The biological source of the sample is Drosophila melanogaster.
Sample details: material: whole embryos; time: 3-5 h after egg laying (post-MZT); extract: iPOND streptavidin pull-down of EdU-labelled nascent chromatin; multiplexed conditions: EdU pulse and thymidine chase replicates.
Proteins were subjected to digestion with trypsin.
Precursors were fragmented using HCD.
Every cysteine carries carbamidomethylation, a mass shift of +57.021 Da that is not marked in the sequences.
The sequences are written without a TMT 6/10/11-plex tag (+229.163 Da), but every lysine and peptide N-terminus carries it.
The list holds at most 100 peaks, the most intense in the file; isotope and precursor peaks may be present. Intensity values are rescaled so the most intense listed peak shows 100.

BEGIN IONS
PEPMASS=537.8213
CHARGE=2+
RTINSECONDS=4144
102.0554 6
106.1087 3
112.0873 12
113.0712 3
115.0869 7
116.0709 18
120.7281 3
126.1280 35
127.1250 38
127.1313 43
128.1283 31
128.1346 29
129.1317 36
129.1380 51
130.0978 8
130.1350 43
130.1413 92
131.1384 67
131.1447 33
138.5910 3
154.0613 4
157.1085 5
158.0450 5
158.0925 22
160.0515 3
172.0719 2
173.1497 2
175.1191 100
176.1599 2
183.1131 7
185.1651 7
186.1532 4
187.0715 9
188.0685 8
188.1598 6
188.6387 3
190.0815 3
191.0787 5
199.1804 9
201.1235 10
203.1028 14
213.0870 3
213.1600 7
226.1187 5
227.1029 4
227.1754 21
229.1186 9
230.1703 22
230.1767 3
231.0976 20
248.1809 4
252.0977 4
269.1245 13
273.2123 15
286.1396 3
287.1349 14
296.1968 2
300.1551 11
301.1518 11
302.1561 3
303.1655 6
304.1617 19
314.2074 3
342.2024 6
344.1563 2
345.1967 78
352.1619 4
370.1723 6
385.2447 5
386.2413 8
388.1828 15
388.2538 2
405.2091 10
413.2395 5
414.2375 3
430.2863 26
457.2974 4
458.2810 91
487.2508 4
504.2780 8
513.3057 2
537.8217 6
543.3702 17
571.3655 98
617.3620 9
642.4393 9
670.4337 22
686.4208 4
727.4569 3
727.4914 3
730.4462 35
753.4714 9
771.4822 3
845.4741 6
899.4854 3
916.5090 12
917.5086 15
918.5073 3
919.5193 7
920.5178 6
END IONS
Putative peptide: DLLVTER [good, 95%]
Modified residues: only the fixed ones | Molecular formula: C44[13C]4H84N11[15N]O15 | Calculated mass: 1073.6284 Da | Precursor mass error: -0.3 ppm | Matched intensity: 80% | Observed mass: 1073.628 Da
Ion assignments: 175.1191 is y1, 304.1617 is y2, 405.2091 is y3, 504.2780 is y4, 617.3620 is y5, 730.4462 is y6, 345.1967 is b1, 458.2810 is b2, 571.3655 is b3, 670.4337 is b4, 771.4822 is b5, 157.1085 is y1-H2O, 158.0925 is y1-NH3, 287.1349 is y2-NH3, 388.1828 is y3-NH3, 487.2508 is y4-NH3, 753.4714 is b5-H2O, 430.2863 is a2, 543.3702 is a3, 642.4393 is a4, 537.8217 is prec++, 183.1131 is int. VT-H2O, 185.1651 is int. LV-CO, 199.1804 is int. LL-CO, 201.1235 is int. VT, 203.1028 is int. TE-CO, 213.0870 is int. TE-H2O, 213.1600 is int. LV, 227.1754 is int. LL, 231.0976 is int. TE, 296.1968 is int. LVT-H2O, 314.2074 is int. LVT, 102.0554 is immonium E, 112.0873 is immonium R-NH3, 230.1703 is cleaved tag, 126.1280 is reporter ion, 127.1250 is reporter ion, 127.1313 is reporter ion, 128.1283 is reporter ion, 128.1346 is reporter ion, 129.1317 is reporter ion, 129.1380 is reporter ion, 130.1350 is reporter ion, 130.1413 is reporter ion, 131.1384 is reporter ion, 131.1447 is reporter ion